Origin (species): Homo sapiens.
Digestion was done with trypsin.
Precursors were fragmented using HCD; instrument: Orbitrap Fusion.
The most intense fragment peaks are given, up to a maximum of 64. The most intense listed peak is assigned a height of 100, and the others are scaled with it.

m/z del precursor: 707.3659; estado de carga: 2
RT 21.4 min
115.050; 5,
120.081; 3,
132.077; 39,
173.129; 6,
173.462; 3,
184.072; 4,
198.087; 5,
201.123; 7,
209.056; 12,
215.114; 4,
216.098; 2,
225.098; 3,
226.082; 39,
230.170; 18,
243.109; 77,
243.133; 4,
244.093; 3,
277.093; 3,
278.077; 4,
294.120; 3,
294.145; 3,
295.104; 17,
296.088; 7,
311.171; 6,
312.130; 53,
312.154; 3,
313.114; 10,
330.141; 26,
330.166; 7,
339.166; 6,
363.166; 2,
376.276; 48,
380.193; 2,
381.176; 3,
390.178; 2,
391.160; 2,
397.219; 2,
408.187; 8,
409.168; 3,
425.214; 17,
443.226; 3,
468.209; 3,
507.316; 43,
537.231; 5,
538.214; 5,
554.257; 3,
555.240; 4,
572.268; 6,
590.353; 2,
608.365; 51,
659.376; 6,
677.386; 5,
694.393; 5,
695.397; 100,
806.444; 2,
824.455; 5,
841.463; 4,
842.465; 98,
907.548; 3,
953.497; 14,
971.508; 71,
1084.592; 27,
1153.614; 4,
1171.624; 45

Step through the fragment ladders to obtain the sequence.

The neutral mass calculated from the precursor m/z 707.3659 and charge 2+ is 1412.717 Da.

y ladder, starting at 19.018 for water plus a proton, read from the C-terminus:
y1 376.276: +357.258 = K(+229.16)
y2 507.316: +131.040 = M
y3 608.365: +101.049 = T
y4 695.397: +87.032 = S
y5 842.465: +147.068 = F
y6 971.508: +129.043 = E
y7 1084.592: +113.084 = L/I
y8 1171.624: +87.032 = S
Delta mass, final y ion to intact peptide (MH+): 242.10 = a gap consistent with N + Q

Reading the b ions from the N-terminus, with a proton (1.007) as the start:
b2 243.109: +242.102 = a gap consistent with N + Q
b3 330.141: +87.032 = S
b4 443.226: +113.085 = L/I
b5 572.268: +129.042 = E

What the steps support is {242.102}SLEFSTMK[TMT6plex]; they leave the rest open. Each L may be isoleucine.

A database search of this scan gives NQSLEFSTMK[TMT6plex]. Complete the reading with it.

- NQ: calculated 242.102, observed 242.102
The whole peptide comes to 1412.717 Da, against 1412.717 measured.

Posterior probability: 99%
Fragment assignments: 120.081 [immonium F], 173.129 [internal SL-CO], 198.087 [internal QS-H2O], 201.123 [internal SL], 215.114 [a(2)], 216.098 [internal QS], 225.098 [b(2)-H2O], 226.082 [b(2)-NH3], 230.170 [cleaved tag], 243.109 [b(2)], 243.133 [internal LE], 312.130 [b(3)-H2O], 312.154 [internal SLE-H2O], 313.114 [b(3)-NH3], 330.141 [b(3)], 330.166 [internal SLE], 376.276 [y(1)], 425.214 [b(4)-H2O], 443.226 [b(4)], 507.316 [y(2)], 554.257 [b(5)-H2O], 555.240 [b(5)-NH3], 572.268 [b(5)], 590.353 [y(3)-H2O], 608.365 [y(3)], 677.386 [y(4)-H2O], 695.397 [y(4)], 824.455 [y(5)-H2O], 842.465 [y(5)], 953.497 [y(6)-H2O], 971.508 [y(6)], 1084.592 [y(7)], 1153.614 [y(8)-H2O], 1171.624 [y(8)]